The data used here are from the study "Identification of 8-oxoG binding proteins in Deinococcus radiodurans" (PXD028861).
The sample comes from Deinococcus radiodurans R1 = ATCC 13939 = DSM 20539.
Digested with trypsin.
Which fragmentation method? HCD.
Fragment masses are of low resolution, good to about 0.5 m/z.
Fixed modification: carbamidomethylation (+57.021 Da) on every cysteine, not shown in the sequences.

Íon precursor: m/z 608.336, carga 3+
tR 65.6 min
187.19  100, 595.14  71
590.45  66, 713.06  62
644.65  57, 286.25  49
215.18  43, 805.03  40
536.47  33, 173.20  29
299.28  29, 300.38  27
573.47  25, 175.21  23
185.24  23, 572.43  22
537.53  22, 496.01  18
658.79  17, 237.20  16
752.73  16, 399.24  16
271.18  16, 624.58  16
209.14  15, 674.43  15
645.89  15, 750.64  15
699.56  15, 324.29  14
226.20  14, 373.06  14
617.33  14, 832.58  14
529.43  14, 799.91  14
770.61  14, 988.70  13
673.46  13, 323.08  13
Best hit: DVALHVAAERPQFLTR
Conf.: probable
Mods: none
Formula: C81H131N25O23
Explained intensity: 48%
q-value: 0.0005
Organism: Deinococcus radiodurans
Precursor neutral mass: 1821.986 Da
Order not fixed by the main ion series: D1-V2, H5-V6, A7-Q12, F13-T15
Fragment assignments:
| m/z | ion |
|---|---|
| 187.19 | a2 |
| 595.14 | y10++ |
| 713.06 | y12++ |
| 644.65 | y11++ or b12++ |
| 286.25 | b3 |
| 215.18 | b2 |
| 805.03 | y14++ |
| 536.47 | y4 |
| 175.21 | y1 |
| 399.24 | b4 |
| 617.33 | b6-H2O |